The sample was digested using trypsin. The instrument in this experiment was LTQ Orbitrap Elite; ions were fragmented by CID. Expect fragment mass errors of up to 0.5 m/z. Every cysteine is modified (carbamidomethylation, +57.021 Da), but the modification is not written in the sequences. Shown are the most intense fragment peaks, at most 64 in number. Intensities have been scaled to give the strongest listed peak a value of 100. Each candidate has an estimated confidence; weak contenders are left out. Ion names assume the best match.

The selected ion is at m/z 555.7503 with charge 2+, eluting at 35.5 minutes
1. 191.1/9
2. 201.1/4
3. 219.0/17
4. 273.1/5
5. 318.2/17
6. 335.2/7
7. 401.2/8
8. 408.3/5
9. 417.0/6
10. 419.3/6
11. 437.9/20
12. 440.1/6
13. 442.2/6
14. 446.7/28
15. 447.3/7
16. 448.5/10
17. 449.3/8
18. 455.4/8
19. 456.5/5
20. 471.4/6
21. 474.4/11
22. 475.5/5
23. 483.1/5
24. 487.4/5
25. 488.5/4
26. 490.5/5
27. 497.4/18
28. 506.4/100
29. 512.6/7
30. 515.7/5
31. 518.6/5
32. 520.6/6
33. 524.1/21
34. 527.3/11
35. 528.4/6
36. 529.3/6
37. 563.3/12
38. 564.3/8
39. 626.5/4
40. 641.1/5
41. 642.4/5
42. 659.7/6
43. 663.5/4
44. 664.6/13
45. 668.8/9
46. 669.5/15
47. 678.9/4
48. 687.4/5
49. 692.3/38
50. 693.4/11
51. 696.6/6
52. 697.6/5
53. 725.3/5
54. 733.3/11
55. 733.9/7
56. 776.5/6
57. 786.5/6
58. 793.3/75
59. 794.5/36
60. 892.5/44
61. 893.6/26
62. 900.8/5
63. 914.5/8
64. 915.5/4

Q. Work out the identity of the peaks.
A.
335.2  y2
563.3  y4
692.3  y5
793.3  y6
892.5  y7
446.7  y7++
219.0  b2
318.2  b3
419.3  b4
437.9  y7-H2O++
201.1  b2-H2O
401.2  b4-H2O
191.1  a2
693.4  y5 isotope
794.5  y6 isotope
893.6  y7 isotope

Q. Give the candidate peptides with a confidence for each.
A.
1. SMVTEDLCR (99%)

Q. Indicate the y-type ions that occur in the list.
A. y2, y4, y5, y6 and y7.

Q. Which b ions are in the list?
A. b2, b3 and b4.

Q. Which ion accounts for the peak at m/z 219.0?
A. At m/z 219.0: b2, corresponding to the first 2 residues (SM), charge 1+.